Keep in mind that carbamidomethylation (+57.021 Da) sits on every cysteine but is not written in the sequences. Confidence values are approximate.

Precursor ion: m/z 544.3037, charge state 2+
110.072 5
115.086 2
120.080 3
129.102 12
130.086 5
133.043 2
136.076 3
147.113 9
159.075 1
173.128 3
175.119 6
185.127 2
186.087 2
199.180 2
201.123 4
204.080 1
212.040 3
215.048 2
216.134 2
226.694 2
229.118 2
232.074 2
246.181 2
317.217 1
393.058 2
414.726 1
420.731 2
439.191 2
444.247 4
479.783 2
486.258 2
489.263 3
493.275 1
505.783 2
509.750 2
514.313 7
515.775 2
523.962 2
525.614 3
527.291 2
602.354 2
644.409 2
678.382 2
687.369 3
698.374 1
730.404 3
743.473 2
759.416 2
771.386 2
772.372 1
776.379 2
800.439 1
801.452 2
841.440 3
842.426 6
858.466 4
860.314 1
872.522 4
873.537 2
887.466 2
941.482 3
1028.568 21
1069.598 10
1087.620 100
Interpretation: VTSLSPGEAVK
Confidence: fair
Observed mass: 1086.593 Da
Annotation: 129.102 is y1-H2O, 130.086 is y1-NH3, 147.113 is y1, 173.128 is a2, 201.123 is b2, 246.181 is y2, 317.217 is y3, 444.247 is y9(2+), 486.258 is y5-NH3, 687.369 is y7, 771.386 is b8, 800.439 is y8, 842.426 is b9, 941.482 is b10

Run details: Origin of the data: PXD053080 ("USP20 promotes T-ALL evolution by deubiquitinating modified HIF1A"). Sample origin: Homo sapiens. Experimental condition: material: cell lysate immunoprecipitate; genotype: USP20-Flag overexpression; treatment: control IgG pull-down. Digestion: trypsin. The spectra were recorded on Orbitrap Exploris 480. Where isotope peaks gave a fragment's charge, it was converted to its singly charged m/z.